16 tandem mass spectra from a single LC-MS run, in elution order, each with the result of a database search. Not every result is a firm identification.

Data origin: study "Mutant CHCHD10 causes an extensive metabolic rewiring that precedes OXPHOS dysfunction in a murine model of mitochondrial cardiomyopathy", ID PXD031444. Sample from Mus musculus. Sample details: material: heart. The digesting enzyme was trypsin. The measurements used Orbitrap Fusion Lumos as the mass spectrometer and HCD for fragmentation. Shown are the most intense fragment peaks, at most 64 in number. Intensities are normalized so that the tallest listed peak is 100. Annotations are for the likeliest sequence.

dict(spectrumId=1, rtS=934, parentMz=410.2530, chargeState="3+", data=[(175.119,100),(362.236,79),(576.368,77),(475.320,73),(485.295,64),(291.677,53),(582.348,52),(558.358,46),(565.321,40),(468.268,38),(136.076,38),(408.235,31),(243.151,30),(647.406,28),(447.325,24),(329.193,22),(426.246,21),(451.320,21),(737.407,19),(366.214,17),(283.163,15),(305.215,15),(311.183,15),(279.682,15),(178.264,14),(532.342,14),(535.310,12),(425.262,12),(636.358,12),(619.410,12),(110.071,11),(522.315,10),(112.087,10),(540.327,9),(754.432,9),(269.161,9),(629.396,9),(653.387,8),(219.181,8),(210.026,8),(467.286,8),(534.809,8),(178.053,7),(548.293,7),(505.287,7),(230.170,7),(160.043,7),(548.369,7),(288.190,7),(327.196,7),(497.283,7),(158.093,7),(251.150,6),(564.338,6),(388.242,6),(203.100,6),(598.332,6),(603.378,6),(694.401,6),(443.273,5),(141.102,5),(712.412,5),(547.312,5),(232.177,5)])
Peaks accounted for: y1 +R at 175.119, y3 +GR at 388.242, y4 +P at 485.295, y4++ at 243.151, y5 +P at 582.348, y5++ at 291.677, y6 +A at 653.387, y6++ at 327.196, y7 +T at 754.432, b1 +(+304.21)-G at 362.236, b2 +I at 475.320, b3 +T at 576.368, b4 +A at 647.406, y1-NH3 at 158.093, y4-H2O at 467.286, y4-NH3 at 468.268, y5-NH3 at 565.321, y5-NH3++ at 283.163, y6-NH3 at 636.358, y7-NH3 at 737.407, b3-H2O at 558.358, b4-H2O at 629.396, a2 at 447.325, a3 at 548.369, a4 at 619.410, int PGR at 311.183, int PPGR at 408.235, immonium R-NH3 at 112.087, cleaved tag at 305.215
Peptide call: (+304.21)-GITAPPGRR
Estimated confidence: confident
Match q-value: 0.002 | Protein: Succinate--CoA ligase [ADP/GDP-forming] subunit alpha, mitochondrial (Suclg1, Q9WUM5) | Location: 288-296 | Precursor neutral mass: 1227.737 Da

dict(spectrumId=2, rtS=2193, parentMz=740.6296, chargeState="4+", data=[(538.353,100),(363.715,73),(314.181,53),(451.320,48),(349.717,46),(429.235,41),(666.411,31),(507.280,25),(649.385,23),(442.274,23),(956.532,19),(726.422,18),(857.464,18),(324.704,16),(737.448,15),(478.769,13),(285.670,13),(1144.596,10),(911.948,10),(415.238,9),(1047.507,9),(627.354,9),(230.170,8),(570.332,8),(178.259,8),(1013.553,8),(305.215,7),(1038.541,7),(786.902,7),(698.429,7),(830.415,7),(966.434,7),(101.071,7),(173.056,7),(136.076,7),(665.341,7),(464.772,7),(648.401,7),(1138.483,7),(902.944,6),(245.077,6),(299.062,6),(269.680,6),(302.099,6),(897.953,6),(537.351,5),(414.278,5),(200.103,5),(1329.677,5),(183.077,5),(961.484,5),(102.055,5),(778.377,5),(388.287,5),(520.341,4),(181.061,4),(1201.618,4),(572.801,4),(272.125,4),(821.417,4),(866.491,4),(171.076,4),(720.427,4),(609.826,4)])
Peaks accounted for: y1 +K(+304.21) at 451.320, y2 +S at 538.353, y2++ at 269.680, y3 +Q at 666.411, y4 +A at 737.448, y5 +E at 866.491, y7 +GD at 1038.541, b12++ at 786.902, b13++ +S at 830.415, b14++ +Y at 911.948, b15++ +V at 961.484, b17++ +GD at 1047.507, y2-H2O at 520.341, y3-H2O at 648.401, y3-NH3 at 649.385, y3-H2O++ at 324.704, y4-NH3 at 720.427, b13-H2O++ at 821.417, b14-H2O++ at 902.944, int VGD at 272.125, int GDE at 302.099, immonium Q at 101.071, immonium E at 102.055, immonium Y at 136.076, cleaved tag at 305.215
Peptide call: HQGVMVGMGQK(+304.21)DSYVGDEAQSK(+304.21)
Estimated confidence: fairly confident
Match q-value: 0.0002 | Precursor neutral mass: 2958.489 Da

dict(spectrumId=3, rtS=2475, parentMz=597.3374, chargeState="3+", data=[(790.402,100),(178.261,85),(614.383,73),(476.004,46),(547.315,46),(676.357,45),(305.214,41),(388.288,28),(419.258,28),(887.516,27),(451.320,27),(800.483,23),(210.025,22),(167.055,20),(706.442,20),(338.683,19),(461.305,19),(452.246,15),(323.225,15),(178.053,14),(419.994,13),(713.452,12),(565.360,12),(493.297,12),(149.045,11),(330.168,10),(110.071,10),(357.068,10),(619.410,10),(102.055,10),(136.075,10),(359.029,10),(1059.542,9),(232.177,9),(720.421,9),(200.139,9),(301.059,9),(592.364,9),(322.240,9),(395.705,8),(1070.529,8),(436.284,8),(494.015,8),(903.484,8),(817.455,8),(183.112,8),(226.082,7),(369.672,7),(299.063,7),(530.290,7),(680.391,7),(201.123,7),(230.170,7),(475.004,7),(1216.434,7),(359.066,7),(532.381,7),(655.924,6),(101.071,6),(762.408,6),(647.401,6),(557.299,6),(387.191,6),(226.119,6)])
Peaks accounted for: y2 +K(+304.21)Y at 614.383, y3 +V at 713.452, y4 +S at 800.483, y5 +S at 887.516, b1 +(+304.21)-N at 419.258, b2 +Q at 547.315, b3 +E at 676.357, b4 +N at 790.402, b5 +I at 903.484, b2-NH3 at 530.290, b7-H2O at 1059.542, a4 at 762.408, int SVK(+304.21) at 619.410, int SSVK(+304.21) at 706.442, immonium Q at 101.071, immonium E at 102.055, immonium Y at 136.075, cleaved tag at 305.214
Peptide call: (+304.21)-NQENISSVK(+304.21)Y
Estimated confidence: confident
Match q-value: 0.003 | Protein: Nebulette (Nebl, B7ZCI2) | Location: 741-750 | Precursor neutral mass: 1788.990 Da

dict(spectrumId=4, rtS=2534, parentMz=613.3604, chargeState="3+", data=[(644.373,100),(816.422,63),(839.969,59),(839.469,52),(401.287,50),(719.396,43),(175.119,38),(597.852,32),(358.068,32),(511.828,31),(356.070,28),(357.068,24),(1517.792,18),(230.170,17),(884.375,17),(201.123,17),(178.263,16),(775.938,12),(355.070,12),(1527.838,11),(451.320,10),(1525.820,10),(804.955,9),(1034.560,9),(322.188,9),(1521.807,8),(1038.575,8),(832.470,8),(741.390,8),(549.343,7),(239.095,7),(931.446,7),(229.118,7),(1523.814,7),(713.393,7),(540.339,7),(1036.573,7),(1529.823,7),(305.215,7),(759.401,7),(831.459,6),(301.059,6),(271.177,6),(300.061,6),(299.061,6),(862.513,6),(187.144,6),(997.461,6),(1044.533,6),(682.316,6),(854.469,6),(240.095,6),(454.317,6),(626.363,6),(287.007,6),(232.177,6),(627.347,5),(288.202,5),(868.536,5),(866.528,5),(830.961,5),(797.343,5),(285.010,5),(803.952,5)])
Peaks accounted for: y1 +R at 175.119, y2 +I at 288.202, y3 +L at 401.287, y5 +QD at 644.373, y6 +N(+0.98) at 759.401, y7 +G at 816.422, y8 +D at 931.446, y9 +L at 1044.533, b3++ +(+304.21)-GK(+304.21)L at 454.317, b4++ +D at 511.828, b5++ +G at 540.339, b6++ +N(+0.98) at 597.852, b8++ +QD at 719.396, b9++ +L at 775.938, y2-NH3 at 271.177, y5-H2O at 626.363, y5-NH3 at 627.347, y6-H2O at 741.390, int LD-CO at 201.123, int LD at 229.118, cleaved tag at 305.215
Peptide call: (+304.21)-GK(+304.21)LDGN(+0.98)QDLIR
Estimated confidence: confident
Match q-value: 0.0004 | Protein: Isocitrate dehydrogenase [NADP], mitochondrial (Idh2, P54071) | Location: 383-393 | Precursor neutral mass: 1837.059 Da

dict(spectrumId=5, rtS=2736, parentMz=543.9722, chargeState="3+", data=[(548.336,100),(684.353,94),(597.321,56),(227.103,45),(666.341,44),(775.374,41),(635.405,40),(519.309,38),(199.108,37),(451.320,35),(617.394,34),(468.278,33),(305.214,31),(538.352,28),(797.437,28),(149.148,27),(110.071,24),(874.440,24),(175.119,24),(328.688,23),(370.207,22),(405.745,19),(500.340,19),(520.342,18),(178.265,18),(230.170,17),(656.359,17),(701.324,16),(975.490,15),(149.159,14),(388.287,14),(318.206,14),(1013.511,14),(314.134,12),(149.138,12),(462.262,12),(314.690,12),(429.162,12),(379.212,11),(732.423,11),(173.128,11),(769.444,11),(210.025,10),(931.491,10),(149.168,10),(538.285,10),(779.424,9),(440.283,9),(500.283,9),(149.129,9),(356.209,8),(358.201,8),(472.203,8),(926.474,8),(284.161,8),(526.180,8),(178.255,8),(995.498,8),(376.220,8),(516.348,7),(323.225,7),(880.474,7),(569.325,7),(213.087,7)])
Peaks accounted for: none made
Peptide call: unassigned
Precursor neutral mass: 1628.895 Da

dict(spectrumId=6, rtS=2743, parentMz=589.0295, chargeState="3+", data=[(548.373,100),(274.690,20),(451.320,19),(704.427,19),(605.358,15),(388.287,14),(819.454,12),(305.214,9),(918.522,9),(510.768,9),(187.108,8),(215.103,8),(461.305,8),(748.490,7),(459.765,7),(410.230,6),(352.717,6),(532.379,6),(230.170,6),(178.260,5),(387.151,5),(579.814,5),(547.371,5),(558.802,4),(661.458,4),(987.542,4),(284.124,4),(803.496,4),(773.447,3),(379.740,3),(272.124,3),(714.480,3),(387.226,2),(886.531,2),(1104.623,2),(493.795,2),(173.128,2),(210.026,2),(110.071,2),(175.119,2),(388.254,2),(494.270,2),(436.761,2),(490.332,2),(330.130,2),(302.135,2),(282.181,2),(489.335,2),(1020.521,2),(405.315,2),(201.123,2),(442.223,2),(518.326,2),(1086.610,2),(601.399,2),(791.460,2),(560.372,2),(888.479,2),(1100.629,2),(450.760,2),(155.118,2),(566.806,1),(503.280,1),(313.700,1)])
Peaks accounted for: y1 +K(+304.21) at 451.320, y2 +P at 548.373, y2++ at 274.690, y3 +L at 661.458, y4 +S at 748.490, b2 +VK(+304.21) at 532.379, b4 +GD at 704.427, b4++ at 352.717, b5 +V at 803.496, b6 +D at 918.522, b6++ at 459.765, b8 +VS at 1104.623, b6-H2O++ at 450.760, b8-H2O at 1086.610, int SL-CO at 173.128, int VS at 187.108, int SL at 201.123, int DV at 215.103, int GDV at 272.124, int DVS-H2O at 284.124, int DVS at 302.135, int DVD at 330.130, int GDVD at 387.151, int K(+304.21)G at 490.332, int K(+304.21)GD at 605.358, cleaved tag at 305.214
Peptide call: VK(+304.21)GDVDVSLPK(+304.21)
Estimated confidence: confident
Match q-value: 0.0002 | Protein: AHNAK nucleoprotein (Ahnak, E9Q616) | Precursor neutral mass: 1764.067 Da

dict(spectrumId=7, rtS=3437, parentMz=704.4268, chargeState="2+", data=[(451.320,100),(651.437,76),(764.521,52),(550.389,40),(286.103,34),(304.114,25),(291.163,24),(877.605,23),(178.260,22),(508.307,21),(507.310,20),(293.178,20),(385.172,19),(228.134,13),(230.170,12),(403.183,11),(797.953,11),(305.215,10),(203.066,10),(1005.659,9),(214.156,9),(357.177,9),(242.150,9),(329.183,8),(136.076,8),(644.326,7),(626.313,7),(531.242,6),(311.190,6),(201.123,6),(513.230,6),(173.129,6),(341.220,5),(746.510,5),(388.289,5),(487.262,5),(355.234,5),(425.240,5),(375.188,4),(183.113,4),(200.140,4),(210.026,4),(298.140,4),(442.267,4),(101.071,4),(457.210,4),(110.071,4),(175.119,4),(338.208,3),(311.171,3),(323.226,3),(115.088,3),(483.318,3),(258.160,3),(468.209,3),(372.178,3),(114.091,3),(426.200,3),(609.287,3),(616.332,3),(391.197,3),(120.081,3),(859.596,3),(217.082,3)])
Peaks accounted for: y1 +K(+304.21) at 451.320, y2 +V at 550.389, y3 +T at 651.437, y4 +L at 764.521, y5 +L at 877.605, y6 +Q at 1005.659, b2 +SD at 203.066, b3 +T at 304.114, b4 +V at 403.183, b5 +Q at 531.242, b6 +L at 644.326, y4-H2O at 746.510, y5-H2O at 859.596, b3-H2O at 286.103, b4-H2O at 385.172, b5-H2O at 513.230, b6-H2O at 626.313, a4 at 375.188, a6 at 616.332, int TV-CO at 173.129, int TV-H2O at 183.113, int VQ-CO at 200.140, int TV at 201.123, int QL-CO at 214.156, int DT at 217.082, int VQ at 228.134, int QL at 242.150, int TVQ-H2O at 311.171, int TVQ at 329.183, int VQL at 341.220, int QLL at 355.234, int TVQL at 442.267, immonium Q at 101.071, cleaved tag at 305.215
Peptide call: SDTVQLLTVK(+304.21)
Estimated confidence: confident
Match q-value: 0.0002 | Protein: A-kinase anchor protein 12 (Akap12, Q9WTQ5) | Location: 175-184 | Precursor neutral mass: 1406.839 Da

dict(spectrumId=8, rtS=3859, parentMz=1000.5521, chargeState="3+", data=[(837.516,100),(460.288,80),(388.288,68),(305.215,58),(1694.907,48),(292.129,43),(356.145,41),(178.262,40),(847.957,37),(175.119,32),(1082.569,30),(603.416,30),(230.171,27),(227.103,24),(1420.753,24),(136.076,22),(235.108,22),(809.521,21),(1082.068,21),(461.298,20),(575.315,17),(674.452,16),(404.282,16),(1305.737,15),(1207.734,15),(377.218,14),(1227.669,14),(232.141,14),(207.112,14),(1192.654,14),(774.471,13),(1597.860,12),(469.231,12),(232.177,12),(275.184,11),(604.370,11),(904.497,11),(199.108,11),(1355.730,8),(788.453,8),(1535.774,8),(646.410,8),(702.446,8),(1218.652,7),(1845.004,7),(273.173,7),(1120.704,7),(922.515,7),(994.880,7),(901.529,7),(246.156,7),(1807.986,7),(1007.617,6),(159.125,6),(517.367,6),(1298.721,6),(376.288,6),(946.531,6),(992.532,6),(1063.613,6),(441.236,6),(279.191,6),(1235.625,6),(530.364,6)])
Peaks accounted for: y1 +R at 175.119, y2 +A at 246.156, y4 +TI at 460.288, y5 +D at 575.315, y6 +K(+304.21) at 1007.617, y7 +L at 1120.704, y8 +S at 1207.734, y8++ at 604.370, y11 +TC(+57.02)E at 1597.860, y12 +P at 1694.907, y12++ at 847.957, y13 +L at 1807.986, y13++ at 904.497, y16++ +PEE at 1082.068, y19+++ +GLK(+304.21) at 922.515, b2 +YA at 235.108, b3 +G at 292.129, b5 +LK(+304.21) at 837.516, b7 +PE at 1063.613, b8 +E at 1192.654, b9 +L at 1305.737, a2 at 207.112, a5 at 809.521, prec-NH3+++ at 994.880, int PT at 199.108, int PE at 227.103, int PEE at 356.145, int ELPT at 441.236, int PEEL at 469.231, int K(+304.21)P at 530.364, int GLK(+304.21) at 603.416, int AGLK(+304.21) at 674.452, int K(+304.21)PEE at 788.453, immonium Y at 136.076, cleaved tag at 305.215, y16++ M+1 at 1082.569
Peptide call: YAGLK(+304.21)PEELPTC(+57.02)ESLK(+304.21)DTIAR
Estimated confidence: confident
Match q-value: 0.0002 | Protein: Phosphoglycerate mutase 2 (Pgam2, O70250) | Location: 142-162 | Precursor neutral mass: 2998.634 Da

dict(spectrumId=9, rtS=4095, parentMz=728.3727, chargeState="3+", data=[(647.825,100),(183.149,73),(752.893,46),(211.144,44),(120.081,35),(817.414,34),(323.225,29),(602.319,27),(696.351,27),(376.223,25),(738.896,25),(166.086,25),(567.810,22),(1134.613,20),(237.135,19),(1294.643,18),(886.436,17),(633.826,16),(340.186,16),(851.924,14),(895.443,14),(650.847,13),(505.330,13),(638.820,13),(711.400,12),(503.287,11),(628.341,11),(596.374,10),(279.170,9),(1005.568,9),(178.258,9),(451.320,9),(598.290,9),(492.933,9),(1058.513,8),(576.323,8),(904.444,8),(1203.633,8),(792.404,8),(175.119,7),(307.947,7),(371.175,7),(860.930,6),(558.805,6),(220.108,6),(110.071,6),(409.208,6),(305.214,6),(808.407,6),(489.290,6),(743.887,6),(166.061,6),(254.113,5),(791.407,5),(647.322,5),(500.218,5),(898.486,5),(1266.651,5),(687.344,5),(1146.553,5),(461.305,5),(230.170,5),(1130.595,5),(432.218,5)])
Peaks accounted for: y1 +F at 166.086, y2 +L at 279.170, y3 +P at 376.223, b6 at 1005.568, b6++ at 503.287, b7 +E at 1134.613, b7++ at 567.810, b8 +C(+57.02) at 1294.643, b8++ at 647.825, b9++ +P at 696.351, b10++ +I at 752.893, b11++ +E at 817.414, b12++ +S at 860.930, b13++ +S at 904.444, b7-H2O++ at 558.805, b8-H2O++ at 638.820, b9-H2O++ at 687.344, b10-H2O++ at 743.887, b11-H2O++ at 808.407, b12-H2O++ at 851.924, b13-H2O++ at 895.443, a8 at 1266.651, int PI-CO at 183.149, int PI at 211.144, int PIE at 340.186, int C(+57.02)PI at 371.175, int EC(+57.02)PI at 500.218, immonium H at 110.071, immonium F at 120.081, cleaved tag at 305.214
Peptide call: (+304.21)-VHTSLYEC(+57.02)PIESSPLF
Estimated confidence: confident
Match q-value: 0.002 | Protein: Laminin subunit alpha-4 (Lama4, P97927) | Location: 1390-1405 | Precursor neutral mass: 2182.096 Da

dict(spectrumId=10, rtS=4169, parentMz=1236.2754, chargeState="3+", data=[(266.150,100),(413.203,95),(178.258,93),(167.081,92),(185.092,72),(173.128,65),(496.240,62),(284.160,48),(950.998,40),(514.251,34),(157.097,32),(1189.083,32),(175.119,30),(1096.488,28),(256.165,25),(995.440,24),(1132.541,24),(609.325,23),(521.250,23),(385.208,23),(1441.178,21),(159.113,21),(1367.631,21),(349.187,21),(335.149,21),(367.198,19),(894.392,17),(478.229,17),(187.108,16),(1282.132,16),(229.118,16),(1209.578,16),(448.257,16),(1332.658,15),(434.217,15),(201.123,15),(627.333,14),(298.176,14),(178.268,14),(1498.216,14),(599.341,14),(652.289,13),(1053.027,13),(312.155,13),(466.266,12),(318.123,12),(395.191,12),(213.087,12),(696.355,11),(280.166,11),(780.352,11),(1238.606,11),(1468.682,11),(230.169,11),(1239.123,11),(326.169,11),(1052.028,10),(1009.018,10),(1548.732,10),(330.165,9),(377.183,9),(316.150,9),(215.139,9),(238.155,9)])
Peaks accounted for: y1 +R at 175.119, y2 +C(+57.02) at 335.149, y3 +V at 434.217, y4 +S at 521.250, y5 +M at 652.289, y6 +Q at 780.352, y7 +N at 894.392, y8 +T at 995.440, y9 +T at 1096.488, y10 +L at 1209.578, y12 +GT at 1367.631, y13 +T at 1468.682, y14++ +K(+304.21) at 950.998, y16++ +SD at 1052.028, b2 +SL at 201.123, b3 +P at 298.176, b4 +S at 385.208, y2-NH3 at 318.123, b3-H2O at 280.166, b4-H2O at 367.198, b5-H2O at 466.266, b7-H2O at 696.355, a2 at 173.128, int PSV-H2O at 266.150, int PSV at 284.160, int VET-H2O at 312.155, int SVE at 316.150, int VET at 330.165, int PSVE at 413.203, int PSVET at 514.251, int PSVETL at 627.333
Peptide call: SLPSVETLGC(+57.02)TSVIC(+57.02)SDK(+304.21)TGTLTTNQMSVC(+57.02)R
Estimated confidence: confident
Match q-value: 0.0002 | Precursor neutral mass: 3705.804 Da

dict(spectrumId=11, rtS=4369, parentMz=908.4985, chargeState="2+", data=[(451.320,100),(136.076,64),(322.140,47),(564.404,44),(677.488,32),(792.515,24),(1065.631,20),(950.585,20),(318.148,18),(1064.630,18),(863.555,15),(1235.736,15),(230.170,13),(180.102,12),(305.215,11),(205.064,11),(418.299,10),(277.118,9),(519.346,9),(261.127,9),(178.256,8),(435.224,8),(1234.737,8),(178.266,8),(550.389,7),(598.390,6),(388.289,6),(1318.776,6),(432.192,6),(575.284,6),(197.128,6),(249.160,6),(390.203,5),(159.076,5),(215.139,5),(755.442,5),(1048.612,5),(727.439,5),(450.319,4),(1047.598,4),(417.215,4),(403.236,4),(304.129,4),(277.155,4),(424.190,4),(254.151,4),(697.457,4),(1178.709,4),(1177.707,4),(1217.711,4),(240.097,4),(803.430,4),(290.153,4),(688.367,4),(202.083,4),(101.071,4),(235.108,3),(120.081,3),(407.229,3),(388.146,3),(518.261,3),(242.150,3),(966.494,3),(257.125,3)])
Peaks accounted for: y1 +K(+304.21) at 451.320, y2 +L at 564.404, y3 +L at 677.488, y4 +D at 792.515, y5 +A at 863.555, y6 +S at 950.585, y7 +N at 1064.630, y8 +L at 1177.707, y9 +G at 1234.737, b2 +SA at 159.076, b3 +Y at 322.140, b4 +L at 435.224, y7-NH3 at 1047.598, y9-NH3 at 1217.711, b3-H2O at 304.129, b4-H2O at 417.215, b5-CH4SO at 518.261, b6-CH4SO at 575.284, b7-CH4SO at 688.367, a4 at 407.229, int NS at 202.083, int M(+15.99)G at 205.064, int AY at 235.108, int YL-CO at 249.160, int LM(+15.99) at 261.127, int YL at 277.155, int LM(+15.99)G at 318.148, int NSAD at 388.146, int YLM(+15.99) at 424.190, int M(+15.99)GLN at 432.192, immonium Y at 136.076, cleaved tag at 305.215, y7 M+1 at 1065.631, y8 M+1 at 1178.709
Peptide call: SAYLM(+15.99)GLNSADLLK(+304.21)
Estimated confidence: confident
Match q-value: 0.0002 | Precursor neutral mass: 1814.982 Da

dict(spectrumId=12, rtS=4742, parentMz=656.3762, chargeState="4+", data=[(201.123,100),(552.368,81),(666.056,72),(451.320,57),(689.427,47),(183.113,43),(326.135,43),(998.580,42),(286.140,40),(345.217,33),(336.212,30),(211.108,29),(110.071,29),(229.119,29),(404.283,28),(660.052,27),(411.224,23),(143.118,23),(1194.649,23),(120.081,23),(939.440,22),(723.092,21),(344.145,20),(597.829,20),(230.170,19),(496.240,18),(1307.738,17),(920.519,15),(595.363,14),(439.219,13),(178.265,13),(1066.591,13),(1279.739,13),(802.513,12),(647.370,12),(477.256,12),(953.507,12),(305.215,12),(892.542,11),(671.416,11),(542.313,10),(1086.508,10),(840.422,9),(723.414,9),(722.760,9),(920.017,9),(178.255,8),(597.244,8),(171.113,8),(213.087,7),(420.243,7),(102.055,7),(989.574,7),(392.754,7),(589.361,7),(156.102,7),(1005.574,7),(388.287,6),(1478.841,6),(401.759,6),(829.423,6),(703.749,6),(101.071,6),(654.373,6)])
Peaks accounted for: y1 +K(+304.21) at 451.320, y2 +T at 552.368, y3 +H at 689.427, y3++ at 345.217, y4 +I at 802.513, y4++ at 401.759, y13++ at 892.542, y13+++ at 595.363, y15++ +PD at 998.580, y15+++ at 666.056, y16+++ +I at 703.749, y17+++ +G at 722.760, b2 +EV at 229.119, b3 +D at 344.145, y3-H2O at 671.416, y3-H2O++ at 336.212, y4-H2O++ at 392.754, y15-H2O++ at 989.574, b2-H2O at 211.108, b3-H2O at 326.135, b4-H2O at 439.219, b5-H2O at 496.240, a1 at 102.055, a2 at 201.123, int IG-CO at 143.118, int IG at 171.113, int PD at 213.087, int DIG at 286.140, immonium Q at 101.071, immonium H at 110.071, cleaved tag at 305.215, y17+++ M+1 at 723.092
Peptide call: EVDIGIPDATGRLEILQIHTK(+304.21)
Estimated confidence: confident
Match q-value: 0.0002 | Protein: Transitional endoplasmic reticulum ATPase (Vcp, Q01853) | Location: 366-386 | Precursor neutral mass: 2621.476 Da

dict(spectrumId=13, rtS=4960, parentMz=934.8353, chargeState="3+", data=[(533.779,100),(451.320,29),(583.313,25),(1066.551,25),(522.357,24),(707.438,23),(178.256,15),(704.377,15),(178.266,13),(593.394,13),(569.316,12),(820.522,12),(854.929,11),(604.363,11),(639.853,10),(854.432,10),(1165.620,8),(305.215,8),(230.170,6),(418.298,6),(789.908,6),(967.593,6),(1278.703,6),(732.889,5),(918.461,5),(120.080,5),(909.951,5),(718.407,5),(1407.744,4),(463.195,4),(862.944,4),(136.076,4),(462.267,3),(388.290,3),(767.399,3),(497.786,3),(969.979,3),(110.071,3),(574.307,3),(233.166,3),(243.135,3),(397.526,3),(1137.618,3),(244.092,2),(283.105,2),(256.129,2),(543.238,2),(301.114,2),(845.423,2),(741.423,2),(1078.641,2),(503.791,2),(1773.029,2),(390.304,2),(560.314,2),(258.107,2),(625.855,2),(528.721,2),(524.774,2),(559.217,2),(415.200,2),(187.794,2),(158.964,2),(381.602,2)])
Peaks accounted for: none made
Peptide call: no reliable match
Precursor neutral mass: 2801.484 Da

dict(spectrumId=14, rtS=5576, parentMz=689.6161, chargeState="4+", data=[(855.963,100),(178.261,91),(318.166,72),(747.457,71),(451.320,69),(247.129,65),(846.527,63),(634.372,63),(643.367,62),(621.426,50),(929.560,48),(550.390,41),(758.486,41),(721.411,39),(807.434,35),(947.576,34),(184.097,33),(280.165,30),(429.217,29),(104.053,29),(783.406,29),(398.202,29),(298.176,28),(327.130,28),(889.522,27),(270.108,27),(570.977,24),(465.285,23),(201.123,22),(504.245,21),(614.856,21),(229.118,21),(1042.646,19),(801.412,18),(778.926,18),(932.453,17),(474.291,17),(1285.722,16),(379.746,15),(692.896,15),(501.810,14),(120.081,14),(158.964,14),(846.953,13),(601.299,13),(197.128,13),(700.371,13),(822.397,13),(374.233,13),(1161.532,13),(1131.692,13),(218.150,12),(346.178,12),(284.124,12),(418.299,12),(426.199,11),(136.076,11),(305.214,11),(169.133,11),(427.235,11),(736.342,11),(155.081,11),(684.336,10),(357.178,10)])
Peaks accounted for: y1 +K(+304.21) at 451.320, y2 +V at 550.390, y3 +A at 621.426, y4 +H at 758.486, y4++ at 379.746, y5 +M at 889.522, y6++ +L at 501.810, y8++ +PE at 614.856, y9 +G at 1285.722, y9++ at 643.367, y10++ +V at 692.896, y11++ +G at 721.411, y12++ +D at 778.926, y13++ +G at 807.434, y14++ +P at 855.963, y14+++ at 570.977, b2 +VE at 229.118, b4 +GA at 357.178, b5 +F at 504.245, b6 +P at 601.299, b7 +V at 700.371, b8 +T at 801.412, b9 +M at 932.453, y14-H2O++ at 846.953, b8-H2O at 783.406, a2 at 201.123, int PG at 155.081, int PV-CO at 169.133, int PV at 197.128, int PGD at 270.108, int PVT-H2O at 280.165, int GPE at 284.124, int PVT at 298.176, int PGDG at 327.130, int TML at 346.178, int PGDGV at 426.199, int PVTM at 429.217, immonium M at 104.053, immonium F at 120.081, cleaved tag at 305.214
Peptide call: VEGAFPVTMLPGDGVGPELMHAVK(+304.21)
Estimated confidence: confident
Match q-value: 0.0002 | Protein: Isocitrate dehydrogenase [NAD] subunit, mitochondrial (Idh3b, Q91VA7) | Location: 44-67 | Precursor neutral mass: 2754.435 Da

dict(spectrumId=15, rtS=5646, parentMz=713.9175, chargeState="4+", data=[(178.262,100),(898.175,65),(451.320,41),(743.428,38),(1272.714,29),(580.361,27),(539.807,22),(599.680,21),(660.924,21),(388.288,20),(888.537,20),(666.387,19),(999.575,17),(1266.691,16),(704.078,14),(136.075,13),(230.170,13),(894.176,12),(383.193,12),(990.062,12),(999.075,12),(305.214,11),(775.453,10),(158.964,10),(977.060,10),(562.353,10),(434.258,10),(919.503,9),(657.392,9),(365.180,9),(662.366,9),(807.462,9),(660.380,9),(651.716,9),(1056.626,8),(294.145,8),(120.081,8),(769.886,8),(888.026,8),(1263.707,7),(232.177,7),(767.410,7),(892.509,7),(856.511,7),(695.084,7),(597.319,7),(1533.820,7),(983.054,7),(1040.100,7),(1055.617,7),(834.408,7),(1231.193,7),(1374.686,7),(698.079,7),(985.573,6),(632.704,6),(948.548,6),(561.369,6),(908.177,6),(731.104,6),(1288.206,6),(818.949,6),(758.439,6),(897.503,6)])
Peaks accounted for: y1 +K(+304.21) at 451.320, y2 +E at 580.361, y3 +Y at 743.428, y4 +I at 856.511, y6 +VT at 1056.626, y7++ +D(+21.98) at 597.319, y11++ at 983.054, y13+++ +LL at 731.104, b1 +(+304.21)-E at 434.258, b3 +VE at 662.366, b4 +L at 775.453, b5 +L at 888.537, b6++ +K(+304.21) at 660.924, b11++ at 948.548, b12++ +T at 999.075, b13++ +I at 1055.617, y2-H2O at 562.353, b12-H2O++ at 990.062, immonium Y at 136.075, cleaved tag at 305.214, b12++ M+1 at 999.575
Peptide call: (+304.21)-EVELLK(+304.21)PIEDVTIYEK(+304.21) plus a sodium ion in place of a proton (+21.982 Da), site not determined
Estimated confidence: fairly confident
Protein: Titin (Ttn, A2ASS6) | Location: 13185-13200 | Precursor neutral mass: 2851.641 Da

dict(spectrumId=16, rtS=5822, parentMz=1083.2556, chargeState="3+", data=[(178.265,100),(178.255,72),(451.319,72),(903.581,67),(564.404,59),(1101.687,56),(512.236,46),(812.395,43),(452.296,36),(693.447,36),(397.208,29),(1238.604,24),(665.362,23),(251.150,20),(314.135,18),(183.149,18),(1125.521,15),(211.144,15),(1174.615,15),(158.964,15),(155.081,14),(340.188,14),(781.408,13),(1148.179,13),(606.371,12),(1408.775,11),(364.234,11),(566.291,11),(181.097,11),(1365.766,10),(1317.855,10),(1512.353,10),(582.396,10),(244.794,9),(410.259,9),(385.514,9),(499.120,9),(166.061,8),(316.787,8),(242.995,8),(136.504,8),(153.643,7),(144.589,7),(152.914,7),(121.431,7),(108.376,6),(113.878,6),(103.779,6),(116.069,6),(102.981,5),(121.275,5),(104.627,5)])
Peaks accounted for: y1 +K(+304.21) at 451.319, y2 +L at 564.404, y3 +E at 693.447, y5 +PL at 903.581, y5++ at 452.296, y7 +PT at 1101.687, b2 +IH at 251.150, b3 +I at 364.234, b5 +SD at 566.291, b6 +V at 665.362, b7 +M(+15.99) at 812.395, b10 +PTD at 1125.521, b11 +L at 1238.604, y8-H2O++ at 606.371, b11-CH4SO at 1174.615, int PG at 155.081, int LP-CO at 183.149, int LP at 211.144, int PTD at 314.135, int PLE at 340.188, int PGLE at 397.208, int PGLED at 512.236
Peptide call: IHISDVM(+15.99)PTDLPGLEDLGVQPTPLELK(+304.21)
Estimated confidence: fairly confident
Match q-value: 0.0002 | Protein: NADH dehydrogenase [ubiquinone] 1 alpha subcomplex subunit 9, mitochondrial (Ndufa9, Q9DC69) | Location: 322-348 | Precursor neutral mass: 3246.745 Da